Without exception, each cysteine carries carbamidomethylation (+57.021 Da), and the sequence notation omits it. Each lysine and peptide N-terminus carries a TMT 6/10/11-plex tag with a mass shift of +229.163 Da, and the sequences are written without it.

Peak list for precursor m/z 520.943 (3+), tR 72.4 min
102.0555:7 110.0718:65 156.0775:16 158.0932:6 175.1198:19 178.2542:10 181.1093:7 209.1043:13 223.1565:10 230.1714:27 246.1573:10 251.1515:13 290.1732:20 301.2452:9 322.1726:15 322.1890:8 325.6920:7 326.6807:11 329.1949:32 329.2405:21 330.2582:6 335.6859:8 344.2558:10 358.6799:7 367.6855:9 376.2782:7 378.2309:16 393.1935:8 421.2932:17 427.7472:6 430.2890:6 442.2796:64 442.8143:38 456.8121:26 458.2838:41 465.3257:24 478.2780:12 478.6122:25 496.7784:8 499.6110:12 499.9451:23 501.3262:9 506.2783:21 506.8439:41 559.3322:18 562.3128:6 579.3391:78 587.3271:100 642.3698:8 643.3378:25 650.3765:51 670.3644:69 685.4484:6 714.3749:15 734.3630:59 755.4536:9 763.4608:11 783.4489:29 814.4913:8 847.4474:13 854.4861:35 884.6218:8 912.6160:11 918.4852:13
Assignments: immonium E at 102.06, immonium H at 110.07, y1-NH3+ at 158.09, y1+ at 175.12, cleaved tag at 230.17, y2+ at 246.16, y5-CH4SO++ at 290.17, a1+ at 301.25, y5++ at 322.17, int(IAH) at 322.19, y3-CH4SO+ at 329.19, b1+ at 329.24, y3+ at 393.19, a2+ at 430.29, y4-CH4SO+ at 442.28, b2+ at 458.28, precursor-CH4SO+++ at 499.61, y4+ at 506.28, a3+ at 559.33, y5-CH4SO+ at 579.34, b3+ at 587.33, y5+ at 643.34, y6-CH4SO+ at 650.38, b4-CH4SO+ at 670.36, y6+ at 714.37, b4+ at 734.36, y7-CH4SO+ at 763.46, b5-CH4SO+ at 783.45, b5+ at 847.45, b6-CH4SO+ at 854.49, b6+ at 918.49
What it could be: {"VEEM[+15.9949]IAHLM[+15.9949]AR": "very strong"}
Modified residues: oxidation on M4 and oxidation on M9 | Calculated monoisotopic mass: 1559.8003 Da | Share of listed intensity explained: 68% | Cleavages seen: 10 of 10 | Order not shown by the fragments: none

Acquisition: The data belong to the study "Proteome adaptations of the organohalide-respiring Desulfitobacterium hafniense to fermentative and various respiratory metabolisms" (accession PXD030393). The analysed material came from Desulfitobacterium hafniense DCB-2. Experimental condition: strain: DCB-2; material: cells; extract: OFF-Gel peptide fraction; fraction: 05. Protein digestion was performed with trypsin. Fragmentation was carried out by HCD, with Orbitrap Fusion Lumos as the instrument.